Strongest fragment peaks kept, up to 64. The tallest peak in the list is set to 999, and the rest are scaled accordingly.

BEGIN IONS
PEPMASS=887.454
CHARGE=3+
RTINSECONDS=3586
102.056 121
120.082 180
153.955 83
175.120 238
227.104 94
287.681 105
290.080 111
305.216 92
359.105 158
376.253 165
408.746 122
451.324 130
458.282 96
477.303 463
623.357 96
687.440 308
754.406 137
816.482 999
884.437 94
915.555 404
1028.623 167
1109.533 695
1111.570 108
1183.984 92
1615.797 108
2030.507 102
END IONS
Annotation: b5 = 816.482; y9 = 1109.533; b2 = 477.303; b6 = 915.555; b4 = 687.440; y1 = 175.120; F immonium = 120.082; b7 = 1028.623; b1 = 376.253; y6 = 754.406; E immonium = 102.056; C(cam)E internal = 290.080; y5 = 623.357; PE internal = 227.104; cleaved tag = 305.216
Proposed peptide: (tmtpro)-ATPIEVLC(cam)ESFPEEMATYLR
Confidence: very strong
Other contenders: none
Explained intensity: 78%
Backbone bonds with an ion: 10 of 19
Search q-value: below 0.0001
Protein match: Casein kinase I isoform gamma-2 (Csnk1g2, Q8BVP5)
Location: 273-292
Species: Mus musculus
Observed mass: 2659.340 Da
Order not fixed by the main ion series: P3-I4, C8-F11, P12-E14, A16-L19

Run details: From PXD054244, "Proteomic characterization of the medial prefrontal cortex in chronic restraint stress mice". The sample derives from Mus musculus. Sample details: material: medial prefrontal cortex. Digestion protease: trypsin. Analysis was carried out on Orbitrap Fusion Lumos.